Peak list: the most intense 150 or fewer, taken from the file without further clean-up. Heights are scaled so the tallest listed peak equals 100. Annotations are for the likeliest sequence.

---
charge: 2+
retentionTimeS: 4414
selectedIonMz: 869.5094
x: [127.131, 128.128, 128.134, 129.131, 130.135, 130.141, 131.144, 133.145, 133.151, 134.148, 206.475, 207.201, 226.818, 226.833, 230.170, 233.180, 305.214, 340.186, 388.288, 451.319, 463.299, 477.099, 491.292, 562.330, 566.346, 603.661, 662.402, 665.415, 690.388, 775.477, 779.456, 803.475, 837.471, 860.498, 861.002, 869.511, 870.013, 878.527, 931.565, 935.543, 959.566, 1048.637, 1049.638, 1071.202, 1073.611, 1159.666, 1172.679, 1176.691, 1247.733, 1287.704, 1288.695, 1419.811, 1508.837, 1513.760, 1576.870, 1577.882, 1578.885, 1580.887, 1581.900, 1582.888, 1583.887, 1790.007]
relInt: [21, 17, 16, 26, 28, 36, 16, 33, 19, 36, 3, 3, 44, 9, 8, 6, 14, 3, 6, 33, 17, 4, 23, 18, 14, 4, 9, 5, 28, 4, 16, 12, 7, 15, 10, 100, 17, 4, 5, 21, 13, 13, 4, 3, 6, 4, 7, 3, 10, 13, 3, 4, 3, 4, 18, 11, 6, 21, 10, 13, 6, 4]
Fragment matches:
m/z 451.319: y_1 +K[+304.2071]
m/z 566.346: y_2 +D
m/z 665.415: y_3 +V
m/z 779.456: y_4 +N
m/z 878.527: y_5 +V
m/z 935.543: y_6 +G
m/z 1048.637: y_7 +L
m/z 1176.691: y_8 +Q
m/z 1247.733: y_9 +A
m/z 491.292: b_1 +[+304.2071]-W
m/z 562.330: b_2 +A
m/z 690.388: b_3 +Q
m/z 803.475: b_4 +L
m/z 860.498: b_5 +G
m/z 959.566: b_6 +V
m/z 1073.611: b_7 +N
m/z 1172.679: b_8 +V
m/z 1287.704: b_9 +D
m/z 1159.666: y_8-NH3
m/z 463.299: a_1
m/z 662.402: a_3
m/z 775.477: a_4
m/z 931.565: a_6
m/z 869.511: prec++
m/z 305.214: tag ion
m/z 127.131: tag reporter
m/z 128.128: tag reporter
m/z 128.134: tag reporter
m/z 129.131: tag reporter
m/z 130.135: tag reporter
m/z 130.141: tag reporter
m/z 131.144: tag reporter
m/z 133.145: tag reporter
m/z 133.151: tag reporter
m/z 134.148: tag reporter
m/z 870.013: prec++ isotope
m/z 1049.638: y_7 isotope
Possible identities:
1) [+304.2071]-WAQLGVNVDK[+304.2071] (secure, 99%)
PTMs: a TMTpro tag on the N-terminus and a TMTpro tag on K10
Calculated mass: 1737.0070 Da
Taxon: Bdellovibrio bacteriovorus
Observed mass: 1737.004 Da

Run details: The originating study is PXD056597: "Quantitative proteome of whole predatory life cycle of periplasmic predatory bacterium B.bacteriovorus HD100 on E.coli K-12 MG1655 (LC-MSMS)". The biological material was derived from Bdellovibrio bacteriovorus HD100. Conditions of this sample: strain: HD100 and K-12 MG1655; material: cell pellet; genotype: wild type; medium: Ca/HEPES buffer. The digestion used trypsin. Spectra from Orbitrap Fusion Lumos.